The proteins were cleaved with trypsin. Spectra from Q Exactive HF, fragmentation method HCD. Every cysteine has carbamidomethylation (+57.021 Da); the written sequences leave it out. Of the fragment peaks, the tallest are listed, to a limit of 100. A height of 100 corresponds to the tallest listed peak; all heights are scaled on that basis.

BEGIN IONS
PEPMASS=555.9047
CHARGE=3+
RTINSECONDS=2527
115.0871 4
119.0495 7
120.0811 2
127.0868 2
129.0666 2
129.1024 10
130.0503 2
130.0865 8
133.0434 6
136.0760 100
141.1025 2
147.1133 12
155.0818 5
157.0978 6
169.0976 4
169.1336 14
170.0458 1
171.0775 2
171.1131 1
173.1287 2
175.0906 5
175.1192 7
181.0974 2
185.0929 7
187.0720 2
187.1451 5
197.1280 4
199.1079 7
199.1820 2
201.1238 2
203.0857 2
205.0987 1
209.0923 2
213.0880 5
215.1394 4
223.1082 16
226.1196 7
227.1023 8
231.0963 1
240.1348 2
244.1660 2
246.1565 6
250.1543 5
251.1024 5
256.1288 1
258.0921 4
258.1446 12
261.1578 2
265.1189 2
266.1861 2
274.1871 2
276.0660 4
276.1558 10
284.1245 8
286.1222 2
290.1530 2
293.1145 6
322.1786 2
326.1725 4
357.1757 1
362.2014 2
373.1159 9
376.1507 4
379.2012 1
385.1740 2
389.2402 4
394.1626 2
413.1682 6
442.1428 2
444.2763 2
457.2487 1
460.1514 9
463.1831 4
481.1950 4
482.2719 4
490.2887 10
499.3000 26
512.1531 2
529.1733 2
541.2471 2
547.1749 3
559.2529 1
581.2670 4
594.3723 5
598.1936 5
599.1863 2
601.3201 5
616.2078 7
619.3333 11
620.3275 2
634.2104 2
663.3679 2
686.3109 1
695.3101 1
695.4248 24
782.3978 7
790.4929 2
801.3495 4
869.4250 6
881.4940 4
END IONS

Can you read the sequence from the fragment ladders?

For the precursor at m/z 555.9047 in charge state 3+, the neutral mass is 1664.692 Da.

y ions in order from the C-terminus, measured from water plus a proton (19.018):
y1 147.1133: +128.0955 = K
y2 276.1558: +129.0425 = E
y3 389.2402: +113.0844 = L/I
y4 490.2887: +101.0485 = T
y5 619.3333: +129.0446 = E
y6 782.3978: +163.0645 = Y
y7 869.4250: +87.0272 = S
Last y -> MH+ (whole peptide): 796.27 = an open gap

With a proton (1.007) as the starting point, the b ladder from the N-terminus reads:
b2 185.0929: +184.0856 = tentatively P + S, order unknown
b4 460.1514: +275.0585 = tentatively C(+57.02) + D, order unknown
b6 634.2104: +174.0590 = a gap consistent with S + S

From b 634.2104, y 869.4250 and the neutral mass: 163.07 = Y

From these steps alone: [184.0856][275.0585][174.0590]YSYETLEK. Read L as L or I.

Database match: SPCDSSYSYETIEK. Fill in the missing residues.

SP weighs 184.085, for the gap of 184.0856.
C[Carbamidomethyl]D weighs 275.058, for the gap of 275.0585.
SS weighs 174.064, for the gap of 174.0590.
The whole peptide comes to 1664.688 Da, against 1664.692 measured.

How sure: secure, 99%
Fragment ions:
mz,ion
147.1133,y1
276.1558,y2
389.2402,y3
490.2887,y4
619.3333,y5
782.3978,y6
869.4250,y7
185.0929,b2
460.1514,b4
634.2104,b6
129.1024,y1-H2O
130.0865,y1-NH3
258.1446,y2-H2O
601.3201,y5-H2O
442.1428,b4-H2O
529.1733,b5-H2O
616.2078,b6-H2O
157.0978,a2
373.1159,internal PCD
376.1507,internal YET-H2O
394.1626,internal YET
481.1950,internal SYET
133.0434,immonium C(cam)
136.0760,immonium Y